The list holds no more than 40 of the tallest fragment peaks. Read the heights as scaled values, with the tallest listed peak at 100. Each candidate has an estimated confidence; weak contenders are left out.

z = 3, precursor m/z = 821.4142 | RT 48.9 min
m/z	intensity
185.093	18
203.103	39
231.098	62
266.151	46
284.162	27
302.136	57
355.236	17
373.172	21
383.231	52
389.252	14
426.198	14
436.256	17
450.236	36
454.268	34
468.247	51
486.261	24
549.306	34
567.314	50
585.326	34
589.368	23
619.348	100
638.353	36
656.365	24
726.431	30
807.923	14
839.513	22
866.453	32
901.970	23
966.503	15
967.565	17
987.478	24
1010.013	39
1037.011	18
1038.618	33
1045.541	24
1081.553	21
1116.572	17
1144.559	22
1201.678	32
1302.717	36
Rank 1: TEAAASEASQDVTYAQLHSLTLR
Confidence in the match: very strong
Not ruled out: nothing close
Mods: none; Precursor error: +5.0 ppm; Cleavages seen: 16 of 22; Protein: Leukocyte immunoglobulin-like receptor subfamily B member 3 (LILRB3, O75022); Location: 582-604; Precursor neutral mass: 2461.221 Da; Residues whose order the peaks leave open: T1-E2, S9-V12, S19-L20, T21-L22
Peak labels: 203.103: a2; 231.098: b2; 302.136: b3; 373.172: b4; 389.252: y3; 426.198: b5-H2O; 589.368: y5; 726.431: y6; 839.513: y7; 866.453: y15++; 901.970: y16++; 966.503: y17++; 967.565: y8; 1010.013: y18++; 1037.011: y19-NH3++; 1038.618: y9; 1045.541: y19++; 1116.572: y21++; 1144.559: b22++; 1201.678: y10; 1302.717: y11

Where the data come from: Sample organism: Homo sapiens. The peptide ions were fragmented by HCD.